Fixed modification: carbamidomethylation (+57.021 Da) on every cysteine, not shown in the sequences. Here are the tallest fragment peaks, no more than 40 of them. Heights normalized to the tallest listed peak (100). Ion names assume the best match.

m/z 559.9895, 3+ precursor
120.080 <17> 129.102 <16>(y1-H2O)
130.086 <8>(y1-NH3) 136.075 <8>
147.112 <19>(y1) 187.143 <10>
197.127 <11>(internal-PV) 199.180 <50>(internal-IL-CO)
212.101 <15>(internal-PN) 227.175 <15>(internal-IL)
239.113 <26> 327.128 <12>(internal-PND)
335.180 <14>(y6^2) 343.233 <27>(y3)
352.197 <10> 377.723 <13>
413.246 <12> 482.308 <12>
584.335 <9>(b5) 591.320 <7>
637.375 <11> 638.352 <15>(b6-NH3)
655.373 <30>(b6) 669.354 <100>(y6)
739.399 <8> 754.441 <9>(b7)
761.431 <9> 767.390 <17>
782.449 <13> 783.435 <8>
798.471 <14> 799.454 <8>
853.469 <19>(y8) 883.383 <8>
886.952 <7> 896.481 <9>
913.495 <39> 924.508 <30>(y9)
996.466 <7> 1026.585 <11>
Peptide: QILTQAVAALPNDPVK
Confidence: high, 99%
PTMs: none | Monoisotopic mass: 1676.9461 Da | Precursor error: +0.3 ppm | Intensity explained: 58% | Taxon: Caenorhabditis elegans | Residues whose order the peaks leave open: Q1-Q5, A9-L10, P11-D13, P14-V15

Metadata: Species of origin: Caenorhabditis elegans. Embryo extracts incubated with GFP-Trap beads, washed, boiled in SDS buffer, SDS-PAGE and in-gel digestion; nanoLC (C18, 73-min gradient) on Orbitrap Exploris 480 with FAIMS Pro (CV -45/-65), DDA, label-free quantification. Conditions of this sample: material: embryos; treatment: heat stress (26 °C); extract: GFP-Trap immunoprecipitation. Digestion was done with trypsin. Mass spectrometer Orbitrap Exploris 480, fragmentation HCD.